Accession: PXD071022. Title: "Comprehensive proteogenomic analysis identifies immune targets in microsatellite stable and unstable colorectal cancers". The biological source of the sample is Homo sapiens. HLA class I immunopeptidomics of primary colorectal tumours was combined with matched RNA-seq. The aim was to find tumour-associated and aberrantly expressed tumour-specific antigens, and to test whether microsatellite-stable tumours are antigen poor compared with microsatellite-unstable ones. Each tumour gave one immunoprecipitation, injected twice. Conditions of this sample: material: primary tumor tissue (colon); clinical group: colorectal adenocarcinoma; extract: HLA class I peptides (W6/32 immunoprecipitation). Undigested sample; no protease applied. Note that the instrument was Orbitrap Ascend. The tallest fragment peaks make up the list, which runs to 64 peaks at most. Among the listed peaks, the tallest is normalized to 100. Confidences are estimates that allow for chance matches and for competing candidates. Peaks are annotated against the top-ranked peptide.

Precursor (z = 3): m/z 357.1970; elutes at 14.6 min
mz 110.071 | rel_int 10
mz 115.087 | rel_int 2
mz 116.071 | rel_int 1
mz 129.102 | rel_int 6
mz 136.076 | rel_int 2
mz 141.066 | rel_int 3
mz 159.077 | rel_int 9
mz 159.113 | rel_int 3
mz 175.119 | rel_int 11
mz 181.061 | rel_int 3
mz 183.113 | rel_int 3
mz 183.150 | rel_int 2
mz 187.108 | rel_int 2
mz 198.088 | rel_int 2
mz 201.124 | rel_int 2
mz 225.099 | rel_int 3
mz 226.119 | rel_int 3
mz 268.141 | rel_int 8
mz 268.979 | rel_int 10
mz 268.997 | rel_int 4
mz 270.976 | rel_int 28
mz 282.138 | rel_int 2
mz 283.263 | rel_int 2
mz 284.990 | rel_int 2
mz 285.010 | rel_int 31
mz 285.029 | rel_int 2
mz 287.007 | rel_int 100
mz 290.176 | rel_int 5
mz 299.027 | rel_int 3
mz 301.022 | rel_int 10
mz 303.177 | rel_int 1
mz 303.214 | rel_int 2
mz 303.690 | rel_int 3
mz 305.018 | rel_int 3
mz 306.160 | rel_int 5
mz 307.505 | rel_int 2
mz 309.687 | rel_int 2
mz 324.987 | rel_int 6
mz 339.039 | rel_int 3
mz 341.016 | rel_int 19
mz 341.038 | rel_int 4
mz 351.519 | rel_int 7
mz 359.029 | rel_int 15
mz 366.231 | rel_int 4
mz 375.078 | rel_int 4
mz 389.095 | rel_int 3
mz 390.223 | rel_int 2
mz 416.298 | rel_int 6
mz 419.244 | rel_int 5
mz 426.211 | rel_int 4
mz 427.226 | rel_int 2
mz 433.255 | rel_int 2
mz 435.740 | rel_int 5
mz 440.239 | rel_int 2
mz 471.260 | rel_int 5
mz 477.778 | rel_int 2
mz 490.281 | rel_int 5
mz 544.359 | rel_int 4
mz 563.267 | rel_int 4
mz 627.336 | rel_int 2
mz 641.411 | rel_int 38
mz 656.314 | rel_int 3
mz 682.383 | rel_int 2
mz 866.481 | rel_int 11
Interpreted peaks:
* 175.119 = y1+ +R
* 303.214 = y2+ +K
* 416.298 = y3+ +I
* 544.359 = y4+ +Q
* 641.411 = y5+ +P
* 477.778 = y8++ +AQN
* 866.481 = y7-NH3+
* 159.077 = a2+
* 351.519 = precursor-NH3+++
Match: DAQNPQIKR
ID confidence: 0.99
Lower-ranked matches: none found
Modified residues: none; Monoisotopic mass: 1068.5676 Da; Cleavages seen: 6 of 8; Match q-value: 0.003; Protein match: Synaptosomal-associated protein 23 (SNAP23, O00161); Position in protein: 178-186; Organism: Homo sapiens